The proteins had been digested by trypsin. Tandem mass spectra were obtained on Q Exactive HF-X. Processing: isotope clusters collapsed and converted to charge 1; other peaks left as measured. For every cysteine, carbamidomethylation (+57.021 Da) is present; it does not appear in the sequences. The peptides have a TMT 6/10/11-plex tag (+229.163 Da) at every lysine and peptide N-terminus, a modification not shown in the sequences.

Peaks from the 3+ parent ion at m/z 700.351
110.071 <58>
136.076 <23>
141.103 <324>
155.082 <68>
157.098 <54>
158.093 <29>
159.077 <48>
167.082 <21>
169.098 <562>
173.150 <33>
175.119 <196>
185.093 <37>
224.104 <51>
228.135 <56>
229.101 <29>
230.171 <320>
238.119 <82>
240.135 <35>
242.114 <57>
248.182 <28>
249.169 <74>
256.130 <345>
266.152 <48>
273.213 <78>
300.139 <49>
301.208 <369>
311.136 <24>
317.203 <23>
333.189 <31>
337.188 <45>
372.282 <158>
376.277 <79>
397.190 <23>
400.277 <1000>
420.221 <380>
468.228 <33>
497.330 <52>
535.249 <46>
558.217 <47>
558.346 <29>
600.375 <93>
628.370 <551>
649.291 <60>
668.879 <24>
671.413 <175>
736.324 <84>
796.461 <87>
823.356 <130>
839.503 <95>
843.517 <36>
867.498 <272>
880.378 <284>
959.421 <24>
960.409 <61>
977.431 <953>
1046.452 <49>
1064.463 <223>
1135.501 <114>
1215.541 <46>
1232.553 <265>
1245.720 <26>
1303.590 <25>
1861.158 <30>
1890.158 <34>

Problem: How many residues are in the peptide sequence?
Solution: It contains 20 residues.

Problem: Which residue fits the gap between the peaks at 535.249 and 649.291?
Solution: Difference 114.042, in line with asparagine (N) (residue mass 114.043).

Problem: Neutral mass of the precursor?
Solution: 2098.031 Da, found by subtracting 1.00728 from the m/z and multiplying the difference by 3.

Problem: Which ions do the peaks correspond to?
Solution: 175.12 (y1); 333.19 (y3); 420.22 (y4); 535.25 (y5); 649.29 (y6); 736.32 (y7); 823.36 (y8); 880.38 (y9); 977.43 (y10); 1064.46 (y11); 1135.50 (y12); 1232.55 (y13); 1303.59 (y14); 301.21 (b1); 400.28 (b2); 497.33 (b3); 628.37 (b4); 796.46 (b6); 867.50 (b7); 158.09 (y1-17); 959.42 (y10-18); 960.41 (y10-17); 1046.45 (y11-18); 273.21 (a1); 372.28 (a2); 600.38 (a4); 839.50 (a7); 141.10 (int. AP-28); 155.08 (int. PG); 157.10 (int. SP-28); 159.08 (int. AS); 167.08 (int. SP-18); 169.10 (int. AP); 185.09 (int. SP); 224.10 (int. SPG-18); 229.10 (int. PM); 238.12 (int. PAS-18); 240.14 (int. APA); 242.11 (int. SPG); 256.13 (int. PAS); 266.15 (int. PAP); 300.14 (int. PMA); 337.19 (int. APAP); 397.19 (int. PMAP); 468.23 (int. PMAPA); 558.22 (int. PGSSND); 230.17 (tag ion)

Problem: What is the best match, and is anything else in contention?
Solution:
#1 AVPMAPAPASPGSSNDSSAR | 99%

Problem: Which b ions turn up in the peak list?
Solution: b1, b2, b3, b4, b6 and b7.